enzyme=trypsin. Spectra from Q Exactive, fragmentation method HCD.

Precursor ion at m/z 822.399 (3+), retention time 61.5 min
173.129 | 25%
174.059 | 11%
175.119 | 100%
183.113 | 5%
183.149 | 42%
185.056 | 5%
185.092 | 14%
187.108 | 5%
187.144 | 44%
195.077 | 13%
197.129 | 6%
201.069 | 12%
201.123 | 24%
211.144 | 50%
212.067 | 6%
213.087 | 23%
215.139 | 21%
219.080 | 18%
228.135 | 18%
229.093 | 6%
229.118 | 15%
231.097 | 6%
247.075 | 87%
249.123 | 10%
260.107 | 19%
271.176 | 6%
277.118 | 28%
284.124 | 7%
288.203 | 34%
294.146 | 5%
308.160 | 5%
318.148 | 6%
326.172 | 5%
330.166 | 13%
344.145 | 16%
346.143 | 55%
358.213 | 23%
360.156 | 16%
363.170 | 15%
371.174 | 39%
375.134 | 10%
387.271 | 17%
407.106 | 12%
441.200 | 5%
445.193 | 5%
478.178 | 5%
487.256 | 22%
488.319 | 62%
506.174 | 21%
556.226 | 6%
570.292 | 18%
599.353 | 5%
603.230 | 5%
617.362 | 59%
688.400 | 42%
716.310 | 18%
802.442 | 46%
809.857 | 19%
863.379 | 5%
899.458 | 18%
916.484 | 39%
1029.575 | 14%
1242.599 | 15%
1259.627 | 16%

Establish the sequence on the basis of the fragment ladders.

With a charge of 3+, the precursor at m/z 822.399 amounts to 2464.175 Da as a neutral molecule.

Here is the y series, read from the C-terminus and starting from water plus a proton (19.018):
y1 175.119: +156.101 = R
y2 288.203: +113.084 = L/I
y3 387.271: +99.068 = V
y4 488.319: +101.048 = T
y5 617.362: +129.043 = E
y6 688.400: +71.038 = A
y7 802.442: +114.042 = N
y8 916.484: +114.042 = N
y9 1029.575: +113.091 = L/I
y11 1259.627: +230.052 = a mass that would fit D + D
Delta (MH+ - last y): 1205.56 = a gap, left open

b ladder as read from the N-terminus, with a proton (1.007) as the base:
b2 247.075: +246.068 = a gap that may be D + M (this step gives no order)
b3 346.143: +99.068 = V
b4 506.174: +160.031 = C(+57.02)
b5 603.230: +97.056 = P
b6 716.310: +113.080 = L/I
b7 863.379: +147.069 = F

Between the cleavages of b 863.379 and y 1259.627, by the precursor mass: 343.18 = a gap, left open

These singly charged ions give only part of the sequence: <gap 246.068>VC[+57.0215]PLF<gap 343.18><gap 230.052>LNNAETVLR. Leu and Ile weigh the same, so both are written L.

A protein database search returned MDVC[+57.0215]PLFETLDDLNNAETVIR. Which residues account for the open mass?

246.068 Da is MD, whose residues add up to 246.067.
343.18 Da is ETL, whose residues add up to 343.174.
230.052 Da is DD, whose residues add up to 230.054.
The peptide's calculated mass is 2464.161 Da.

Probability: 99%
Marked peaks: 173.129 [int. TV-CO], 175.119 [y1], 183.113 [int. TV-H2O], 183.149 [int. PL-CO], 187.144 [int. TL-CO], 197.129 [int. TL-H2O], 201.123 [int. TV], 211.144 [int. PL], 213.087 [int. ET-H2O], 215.139 [int. TL], 219.080 [a2], 228.135 [int. LN], 229.093 [int. NN], 229.118 [int. LD], 231.097 [int. ET], 247.075 [b2], 249.123 [int. FE-CO], 260.107 [int. VC[+57.0215]], 271.176 [y2-NH3], 277.118 [int. FE], 288.203 [y2], 318.148 [a3], 330.166 [int. TLD], 344.145 [int. LDD], 346.143 [b3], 358.213 [int. PLF], 371.174 [int. C[+57.0215]PL], 375.134 [int. DVC[+57.0215]], 387.271 [y3], 445.193 [int. TLDD], 478.178 [a4], 487.256 [int. PLFE], 488.319 [y4], 506.174 [b4], 599.353 [y5-H2O], 603.230 [b5], 617.362 [y5], 688.400 [y6], 716.310 [b6], 802.442 [y7], 863.379 [b7], 899.458 [y8-NH3], 916.484 [y8], 1029.575 [y9], 1242.599 [y11-NH3], 1259.627 [y11]